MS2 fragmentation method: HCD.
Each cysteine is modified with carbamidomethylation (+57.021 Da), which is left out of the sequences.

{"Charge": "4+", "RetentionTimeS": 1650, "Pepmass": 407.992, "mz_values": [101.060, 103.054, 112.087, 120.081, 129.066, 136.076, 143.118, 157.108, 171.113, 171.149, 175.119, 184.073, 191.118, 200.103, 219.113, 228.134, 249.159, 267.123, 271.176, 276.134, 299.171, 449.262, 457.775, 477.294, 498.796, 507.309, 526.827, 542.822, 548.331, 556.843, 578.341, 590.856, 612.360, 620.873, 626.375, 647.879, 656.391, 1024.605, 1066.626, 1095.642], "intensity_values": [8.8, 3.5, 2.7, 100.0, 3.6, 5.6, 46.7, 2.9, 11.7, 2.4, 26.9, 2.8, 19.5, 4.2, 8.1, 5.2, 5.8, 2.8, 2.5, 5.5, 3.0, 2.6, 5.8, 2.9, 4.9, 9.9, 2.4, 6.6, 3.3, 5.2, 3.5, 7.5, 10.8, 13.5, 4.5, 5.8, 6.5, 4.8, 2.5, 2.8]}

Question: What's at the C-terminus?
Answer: Arginine, R.

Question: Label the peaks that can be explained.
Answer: imm. R-NH3 (112.087) | imm. F (120.081) | AG internal (129.066) | a2 (143.118) | y1-H2O (157.108) | b2 (171.113) | y1 (175.119) | FA-CO internal (191.118) | AGA internal (200.103) | FA internal (219.113) | GAV internal (228.134) | FAG internal (276.134) | AGAV internal (299.171) | y7-NH3++ (449.262) | y7++ (457.775) | y8-NH3++ (498.796) | y8++ (507.309) | y9-NH3++ (548.331) | y11-NH3++ (612.360) | y11++ (620.873) | y12-NH3++ (647.879) | y12++ (656.391)

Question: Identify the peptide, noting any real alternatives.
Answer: AVFAGAVVAAVRWRR (confidence 99%)

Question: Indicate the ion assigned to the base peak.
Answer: You are looking at imm. F at m/z 120.081, which corresponds to the immonium ion of phenylalanine.

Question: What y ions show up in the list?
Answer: y1, y7, y8, y11 and y12.

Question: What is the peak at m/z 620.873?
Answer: That's y11++ at m/z 620.873, in other words the last 11 residues (GAVVAAVRWRR), charge 2+.